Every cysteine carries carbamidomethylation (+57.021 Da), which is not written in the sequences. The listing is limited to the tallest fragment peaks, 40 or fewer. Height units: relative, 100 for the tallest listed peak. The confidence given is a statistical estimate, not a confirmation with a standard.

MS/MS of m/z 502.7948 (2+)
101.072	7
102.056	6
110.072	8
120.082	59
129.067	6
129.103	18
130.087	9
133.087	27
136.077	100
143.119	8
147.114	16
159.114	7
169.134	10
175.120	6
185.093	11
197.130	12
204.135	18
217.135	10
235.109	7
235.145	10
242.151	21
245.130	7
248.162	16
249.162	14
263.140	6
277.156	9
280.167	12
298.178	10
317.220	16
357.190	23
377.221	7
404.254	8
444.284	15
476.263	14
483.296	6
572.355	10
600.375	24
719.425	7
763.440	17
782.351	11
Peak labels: {"147.114": "y1+ +K", "204.135": "y2+ +G", "317.220": "y3+ +I", "404.254": "y4+ +S", "600.375": "y6+ +VP", "763.440": "y7+ +Y", "129.067": "b2+ +AG", "242.151": "b3+ +L", "129.103": "y1-H2O+", "130.087": "y1-NH3+", "483.296": "y5-H2O+", "101.072": "a2+", "169.134": "int. VP-CO", "185.093": "int. PS", "197.130": "int. VP", "235.145": "int. YV-CO", "249.162": "int. LY-CO", "263.140": "int. YV", "277.156": "int. LY", "280.167": "int. PSI-H2O", "298.178": "int. PSI", "136.077": "imm(Y)"}
ID: AGLYVPSIGK
Match confidence: almost certain
Modifications: none
Chemical formula: C47H77N11O13
Calculated monoisotopic mass: 1003.5702 Da
Backbone bonds with an ion: 7 of 9
From protein: Methylenetetrahydrofolate dehydrogenase [NAD(+)] (CAALFM_C404720WA, A0A1D8PM44)
Protein's organism: Candida albicans
Observed mass: 1003.575 Da

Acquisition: Species: Candida albicans. Conditions of this sample: material: isolated mitochondria; extract: FASP trypsin digest. Proteolysis was carried out with trypsin. Peptides were fragmented with HCD and the spectra were recorded on LTQ Orbitrap Elite.